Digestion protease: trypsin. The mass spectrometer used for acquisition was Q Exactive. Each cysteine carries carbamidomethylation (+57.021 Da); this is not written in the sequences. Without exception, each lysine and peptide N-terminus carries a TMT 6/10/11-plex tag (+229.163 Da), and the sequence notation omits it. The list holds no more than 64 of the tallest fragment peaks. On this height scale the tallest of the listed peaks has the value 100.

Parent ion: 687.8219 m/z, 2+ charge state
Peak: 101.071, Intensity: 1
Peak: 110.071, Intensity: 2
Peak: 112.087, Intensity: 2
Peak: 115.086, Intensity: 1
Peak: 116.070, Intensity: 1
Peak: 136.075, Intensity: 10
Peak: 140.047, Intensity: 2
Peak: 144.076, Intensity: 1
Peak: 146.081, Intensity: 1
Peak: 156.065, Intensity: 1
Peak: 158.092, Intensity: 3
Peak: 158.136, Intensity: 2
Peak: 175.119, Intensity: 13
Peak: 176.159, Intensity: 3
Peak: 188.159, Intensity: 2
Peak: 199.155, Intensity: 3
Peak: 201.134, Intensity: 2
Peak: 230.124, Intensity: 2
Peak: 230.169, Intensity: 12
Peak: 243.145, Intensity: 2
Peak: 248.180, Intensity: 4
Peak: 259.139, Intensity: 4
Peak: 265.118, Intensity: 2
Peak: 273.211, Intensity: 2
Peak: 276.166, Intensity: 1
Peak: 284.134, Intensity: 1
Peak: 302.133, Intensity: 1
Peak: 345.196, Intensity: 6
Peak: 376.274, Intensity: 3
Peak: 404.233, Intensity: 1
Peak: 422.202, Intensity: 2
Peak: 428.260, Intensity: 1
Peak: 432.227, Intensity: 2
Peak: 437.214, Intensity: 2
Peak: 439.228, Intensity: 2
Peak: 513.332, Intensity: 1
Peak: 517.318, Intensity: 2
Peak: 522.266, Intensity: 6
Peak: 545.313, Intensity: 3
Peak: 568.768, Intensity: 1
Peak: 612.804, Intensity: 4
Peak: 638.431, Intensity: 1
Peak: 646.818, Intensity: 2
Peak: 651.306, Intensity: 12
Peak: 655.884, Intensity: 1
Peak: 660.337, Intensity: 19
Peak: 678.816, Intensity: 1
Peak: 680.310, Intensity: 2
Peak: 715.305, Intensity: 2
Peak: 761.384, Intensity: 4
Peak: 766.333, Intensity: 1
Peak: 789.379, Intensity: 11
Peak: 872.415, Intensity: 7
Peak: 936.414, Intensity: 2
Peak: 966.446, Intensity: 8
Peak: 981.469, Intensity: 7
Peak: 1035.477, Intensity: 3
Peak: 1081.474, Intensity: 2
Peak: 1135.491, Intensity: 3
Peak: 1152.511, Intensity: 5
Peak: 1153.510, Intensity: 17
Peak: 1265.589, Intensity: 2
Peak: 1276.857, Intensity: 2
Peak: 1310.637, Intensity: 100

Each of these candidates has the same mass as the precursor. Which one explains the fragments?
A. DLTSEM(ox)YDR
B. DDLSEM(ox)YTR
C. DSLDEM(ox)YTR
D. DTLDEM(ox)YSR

The answer is DSLDEM(ox)YTR, option C. Counting the matched b and y ions gives 2 for A, 8 for B, 10 for C and 2 for D.

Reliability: 99%
Identified fragments: 112.087: R-NH3 immonium; 136.075: Y immonium; 158.092: y1-NH3; 175.119: y1; 230.169: whole tag; 259.139: y2-NH3; 276.166: y2; 345.196: b1; 404.233: a2; 422.202: y3-NH3; 432.227: b2; 439.228: y3; 517.318: a3; 522.266: y4-CH4SO; 545.313: b3; 651.306: y5-CH4SO; 660.337: b4; 678.816: precursor-H2O++; 715.305: y5; 761.384: a5; 766.333: y6-CH4SO; 789.379: b5; 872.415: b6-CH4SO; 936.414: b6; 966.446: y8-CH4SO; 1035.477: b7-CH4SO; 1081.474: b7-H2O